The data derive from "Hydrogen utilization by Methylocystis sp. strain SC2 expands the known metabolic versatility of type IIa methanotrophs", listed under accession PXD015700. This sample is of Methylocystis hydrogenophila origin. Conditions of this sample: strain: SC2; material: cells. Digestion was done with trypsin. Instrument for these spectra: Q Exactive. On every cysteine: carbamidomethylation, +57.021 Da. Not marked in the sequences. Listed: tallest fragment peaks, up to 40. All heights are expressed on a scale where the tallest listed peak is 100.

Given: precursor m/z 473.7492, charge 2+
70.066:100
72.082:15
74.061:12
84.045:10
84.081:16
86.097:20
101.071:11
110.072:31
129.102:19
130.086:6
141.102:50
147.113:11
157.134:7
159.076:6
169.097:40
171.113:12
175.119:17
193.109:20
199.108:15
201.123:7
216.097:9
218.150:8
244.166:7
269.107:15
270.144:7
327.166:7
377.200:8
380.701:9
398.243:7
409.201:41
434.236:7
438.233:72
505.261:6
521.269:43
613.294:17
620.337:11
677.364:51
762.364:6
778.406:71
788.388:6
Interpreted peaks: 70.066 imm. P, 438.233 y9^2, 778.406 y8, 677.364 y7, 141.102 a2, 521.269 y5, 169.097 b2, 175.119 y1, 199.108 int. PT, 72.082 imm. V, 171.113 int. PT-CO, 74.061 imm. T, 620.337 y6, 380.701 y8-H2O^2, 270.144 b3, 434.236 y4, 327.166 b4, 159.076 int. TG
Ranking:
  APTGVSSTAR | 99%
Chemical formula: C38H67N13O15; Theoretical neutral mass: 945.4880 Da; Precursor error: -4.3 ppm; Neutral mass: 945.484 Da